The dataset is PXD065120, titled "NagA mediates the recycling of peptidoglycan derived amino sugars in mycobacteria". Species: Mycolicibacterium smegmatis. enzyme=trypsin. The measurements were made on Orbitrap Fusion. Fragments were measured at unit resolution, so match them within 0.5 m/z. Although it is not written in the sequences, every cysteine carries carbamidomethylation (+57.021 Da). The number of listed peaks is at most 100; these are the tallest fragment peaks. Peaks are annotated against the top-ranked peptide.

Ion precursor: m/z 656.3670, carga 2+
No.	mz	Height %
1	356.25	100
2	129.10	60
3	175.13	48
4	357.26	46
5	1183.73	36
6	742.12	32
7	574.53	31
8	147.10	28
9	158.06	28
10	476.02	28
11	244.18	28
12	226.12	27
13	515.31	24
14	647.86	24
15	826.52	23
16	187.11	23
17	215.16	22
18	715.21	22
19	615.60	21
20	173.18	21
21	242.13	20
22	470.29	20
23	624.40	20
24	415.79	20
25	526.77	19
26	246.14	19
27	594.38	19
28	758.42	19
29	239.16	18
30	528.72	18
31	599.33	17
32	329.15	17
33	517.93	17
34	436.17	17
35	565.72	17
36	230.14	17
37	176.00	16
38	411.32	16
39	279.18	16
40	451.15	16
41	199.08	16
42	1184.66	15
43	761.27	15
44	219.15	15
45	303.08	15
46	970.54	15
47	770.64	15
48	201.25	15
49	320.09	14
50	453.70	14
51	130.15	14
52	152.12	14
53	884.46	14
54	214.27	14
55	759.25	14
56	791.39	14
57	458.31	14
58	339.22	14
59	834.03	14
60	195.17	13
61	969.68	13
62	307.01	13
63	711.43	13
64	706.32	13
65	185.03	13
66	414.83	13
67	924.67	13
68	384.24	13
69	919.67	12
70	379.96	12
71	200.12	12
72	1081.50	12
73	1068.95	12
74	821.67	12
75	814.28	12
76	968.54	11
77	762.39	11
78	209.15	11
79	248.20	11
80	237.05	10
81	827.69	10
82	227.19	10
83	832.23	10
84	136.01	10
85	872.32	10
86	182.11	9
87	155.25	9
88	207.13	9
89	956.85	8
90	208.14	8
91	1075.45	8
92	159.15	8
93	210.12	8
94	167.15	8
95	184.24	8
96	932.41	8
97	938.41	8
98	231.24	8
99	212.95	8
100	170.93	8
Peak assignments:
147.10  y1 +K
826.52  y7
1183.73  y10 +DIE
244.18  b2 +KD
129.10  y1-H2O
594.38  y5-NH3
938.41  y8-NH3
226.12  b2-H2O
339.22  b3-H2O
574.53  b10-H2O^2+
458.31  a4
827.69  y7 isotope
1184.66  y10 isotope
Peptide candidates:
1) KDIETNLHTLK | secure
Mods: none
Intensity explained: 18%
Cleavages seen: 4 of 10
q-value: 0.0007
Source protein: Oxidoreductase YdbC (MSMEG_2475, A0QV76)
Taxon: Mycolicibacterium smegmatis
Measured neutral mass: 1310.719 Da
Stretches of unproven order: I3-E4, T5-L10